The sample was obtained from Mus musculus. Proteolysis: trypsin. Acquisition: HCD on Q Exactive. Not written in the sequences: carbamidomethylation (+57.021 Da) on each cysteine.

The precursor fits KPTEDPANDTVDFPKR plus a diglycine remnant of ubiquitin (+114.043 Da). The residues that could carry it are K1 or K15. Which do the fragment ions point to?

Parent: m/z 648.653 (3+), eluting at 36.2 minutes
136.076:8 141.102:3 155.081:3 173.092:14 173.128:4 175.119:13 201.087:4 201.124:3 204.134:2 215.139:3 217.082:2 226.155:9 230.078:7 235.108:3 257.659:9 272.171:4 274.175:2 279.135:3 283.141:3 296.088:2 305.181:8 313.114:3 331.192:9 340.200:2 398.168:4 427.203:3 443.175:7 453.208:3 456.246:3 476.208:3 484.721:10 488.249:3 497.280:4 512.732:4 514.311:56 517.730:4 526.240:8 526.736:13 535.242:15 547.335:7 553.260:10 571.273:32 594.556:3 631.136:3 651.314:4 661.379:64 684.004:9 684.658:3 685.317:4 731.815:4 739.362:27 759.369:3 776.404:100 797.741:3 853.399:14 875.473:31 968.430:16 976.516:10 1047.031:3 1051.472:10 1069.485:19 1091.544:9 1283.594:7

Position of the modification: K15. Written out: KPTEDPANDTVDFPK[GG]R. ion(s): y3 at 514.311, y4 at 661.379 and y5 at 776.404 | fits: K15 | does not fit: K1.

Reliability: 99%
Identified fragments: 776.404 y5, 661.379 y4, 514.311 y3, 571.273 b5, 875.473 y6, 739.362 b7, 1069.485 b10, 968.430 b9, 535.242 b10(2+), 853.399 b8, 175.119 y1, 526.736 b10-17(2+), 553.260 b5-18, 1051.472 b10-18, 976.516 y7, 484.721 b9(2+), 257.659 y3(2+), 1091.544 y8, 331.192 y4(2+), 226.155 b2, 526.240 b10-18(2+), 443.175 internal PTED, 230.078 internal ND, 497.280 y3-17, 173.128 internal TV-28, 398.168 internal DPAN, 476.208 b9-17(2+), 456.246 b4, 201.124 internal TV, 759.369 y5-17, 427.203 b8(2+), 283.141 internal PAN, 217.082 internal DT, 340.200 internal PK[GG]